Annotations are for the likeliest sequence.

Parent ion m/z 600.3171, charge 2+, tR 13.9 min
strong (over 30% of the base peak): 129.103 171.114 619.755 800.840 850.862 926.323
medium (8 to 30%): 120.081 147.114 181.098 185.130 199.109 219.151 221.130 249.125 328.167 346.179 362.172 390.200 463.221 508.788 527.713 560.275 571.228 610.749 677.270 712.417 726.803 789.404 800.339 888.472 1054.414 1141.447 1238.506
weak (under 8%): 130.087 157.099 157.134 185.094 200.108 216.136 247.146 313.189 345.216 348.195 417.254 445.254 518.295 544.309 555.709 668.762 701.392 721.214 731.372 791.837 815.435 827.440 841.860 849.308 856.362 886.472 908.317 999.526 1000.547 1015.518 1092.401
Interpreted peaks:
129.103: y1-H2O
130.087: y1-NH3
147.114: y1
157.134: a2
185.130: b2
345.216: y3
701.392: y7
815.435: y8
886.472: y9
1015.518: y10
Likeliest peptide: LAEANGIADPTK, good
PTMs: none
Share of listed intensity explained: 13%
Cleavages seen: 6 of 11
Neutral mass: 1198.620 Da
Order taken from the database: L1-A2, G6-D9, P10-T11

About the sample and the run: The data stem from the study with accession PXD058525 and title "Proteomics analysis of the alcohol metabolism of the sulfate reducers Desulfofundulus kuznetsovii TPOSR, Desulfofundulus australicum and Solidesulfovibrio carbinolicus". For digestion, trypsin was used. Peptides were fragmented with HCD and the spectra were recorded on Orbitrap Exploris 480.